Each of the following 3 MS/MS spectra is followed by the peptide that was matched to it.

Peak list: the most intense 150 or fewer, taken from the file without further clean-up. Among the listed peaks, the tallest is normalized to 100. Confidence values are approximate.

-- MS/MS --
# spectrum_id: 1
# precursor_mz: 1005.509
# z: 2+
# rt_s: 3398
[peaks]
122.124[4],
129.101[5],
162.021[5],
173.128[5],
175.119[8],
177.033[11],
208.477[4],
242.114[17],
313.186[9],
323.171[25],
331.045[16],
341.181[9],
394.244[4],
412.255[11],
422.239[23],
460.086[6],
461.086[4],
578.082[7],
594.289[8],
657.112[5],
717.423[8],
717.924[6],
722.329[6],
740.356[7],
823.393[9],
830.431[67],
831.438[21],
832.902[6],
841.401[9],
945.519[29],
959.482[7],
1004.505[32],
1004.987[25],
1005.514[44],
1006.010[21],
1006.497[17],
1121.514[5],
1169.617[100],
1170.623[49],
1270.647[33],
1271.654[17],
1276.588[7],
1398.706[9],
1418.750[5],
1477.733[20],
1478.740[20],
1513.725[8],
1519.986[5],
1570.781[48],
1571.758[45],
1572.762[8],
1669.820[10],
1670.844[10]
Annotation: 175.119 [y1]; 242.114 [b3]; 313.186 [a4]; 323.171 [b4-H2O]; 341.181 [b4]; 422.239 [b5-H2O]; 594.289 [b7-H2O]; 740.356 [b8]; 823.393 [b9-H2O]; 830.431 [y7]; 831.438 [y7 iso1]; 841.401 [b9]; 959.482 [y8]; 1005.514 [p++]; 1006.010 [p++ iso1]; 1169.617 [y10]; 1170.623 [y10 iso1]; 1270.647 [y11]; 1271.654 [y11 iso1]; 1398.706 [y12]; 1513.725 [y13]; 1570.781 [y14]; 1669.820 [y15]
Peptide matches:
1. GPSVVGDQTPIEPQTSIER: 99%

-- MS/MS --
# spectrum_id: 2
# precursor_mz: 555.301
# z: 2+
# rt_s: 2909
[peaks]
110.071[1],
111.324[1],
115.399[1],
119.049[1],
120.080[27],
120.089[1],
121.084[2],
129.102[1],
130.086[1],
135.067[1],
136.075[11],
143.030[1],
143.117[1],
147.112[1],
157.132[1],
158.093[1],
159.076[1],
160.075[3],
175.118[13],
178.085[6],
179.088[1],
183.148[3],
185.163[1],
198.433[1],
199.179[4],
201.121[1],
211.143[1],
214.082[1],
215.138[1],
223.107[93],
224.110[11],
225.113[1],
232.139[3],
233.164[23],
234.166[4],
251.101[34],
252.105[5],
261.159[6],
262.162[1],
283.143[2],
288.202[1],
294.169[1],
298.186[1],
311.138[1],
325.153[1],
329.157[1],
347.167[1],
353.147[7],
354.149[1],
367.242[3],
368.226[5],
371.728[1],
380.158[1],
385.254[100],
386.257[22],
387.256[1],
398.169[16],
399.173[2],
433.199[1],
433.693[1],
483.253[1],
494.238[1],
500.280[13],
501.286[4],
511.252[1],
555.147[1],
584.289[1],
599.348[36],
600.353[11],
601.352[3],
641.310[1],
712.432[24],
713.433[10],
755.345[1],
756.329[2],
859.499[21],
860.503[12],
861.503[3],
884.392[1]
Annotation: 120.080 [Imm-F]; 121.084 [Imm-F iso1]; 136.075 [Imm-Y]; 158.093 [y1-NH3]; 175.118 [y1]; 183.148 [internal PI-CO]; 211.143 [internal PI]; 223.107 [a2]; 224.110 [a2 iso1]; 225.113 [a2 iso2]; 233.164 [internal FI-CO]; 234.166 [internal FI-CO iso1]; 251.101 [b2]; 252.105 [b2 iso1]; 261.159 [internal FI]; 262.162 [internal FI iso1]; 283.143 [internal YF-CO]; 288.202 [y2]; 311.138 [internal YF]; 367.242 [y3-H2O]; 368.226 [y3-NH3]; 380.158 [b3-H2O]; 385.254 [y3]; 386.257 [y3 iso1]; 387.256 [y3 iso2]; 398.169 [b3]; 399.173 [b3 iso1]; 483.253 [y4-NH3]; 500.280 [y4]; 501.286 [y4 iso1]; 511.252 [b4]; 599.348 [y5]; 600.353 [y5 iso1]; 601.352 [y5 iso2]; 712.432 [y6]; 713.433 [y6 iso1]; 859.499 [y7]; 860.503 [y7 iso1]; 861.503 [y7 iso2]
Peptide matches:
1. SYFIVDPIR: 99%

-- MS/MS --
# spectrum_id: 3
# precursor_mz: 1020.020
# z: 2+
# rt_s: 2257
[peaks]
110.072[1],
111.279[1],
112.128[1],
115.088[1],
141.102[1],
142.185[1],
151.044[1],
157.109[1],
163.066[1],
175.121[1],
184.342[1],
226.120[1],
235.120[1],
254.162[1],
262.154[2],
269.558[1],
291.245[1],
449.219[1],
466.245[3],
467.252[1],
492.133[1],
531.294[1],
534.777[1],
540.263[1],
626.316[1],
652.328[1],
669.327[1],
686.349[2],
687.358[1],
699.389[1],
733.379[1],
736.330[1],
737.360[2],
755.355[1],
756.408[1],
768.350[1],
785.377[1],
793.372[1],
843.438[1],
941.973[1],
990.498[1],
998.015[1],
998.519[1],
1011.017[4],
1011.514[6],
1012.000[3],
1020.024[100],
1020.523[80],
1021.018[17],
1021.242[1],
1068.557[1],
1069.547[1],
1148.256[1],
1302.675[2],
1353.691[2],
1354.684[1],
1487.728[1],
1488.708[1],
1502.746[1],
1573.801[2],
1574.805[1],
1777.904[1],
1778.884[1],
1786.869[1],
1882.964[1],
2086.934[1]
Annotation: 157.109 [y1-H2O]; 175.121 [y1]; 254.162 [b2]; 262.154 [y2]; 449.219 [b4-NH3]; 466.245 [b4]; 467.252 [b4 iso1]; 669.327 [y6-NH3]; 686.349 [y6]; 687.358 [y6 iso1]; 737.360 [b7]; 941.973 [y18++]; 1011.017 [p-H2O++]; 1011.514 [p-NH3++]; 1020.024 [p++]; 1020.523 [p++ iso1]; 1021.018 [p++ iso2]; 1302.675 [y12]; 1353.691 [b13]; 1354.684 [b13 iso1]; 1502.746 [y14]; 1573.801 [y15]; 1574.805 [y15 iso1]; 1777.904 [b17]; 1882.964 [y18]
Peptide matches:
1. RPPDAAEPTSAFLPPTESR: 90%

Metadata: Organism of origin: Homo sapiens. The experiment used HCD for fragmentation.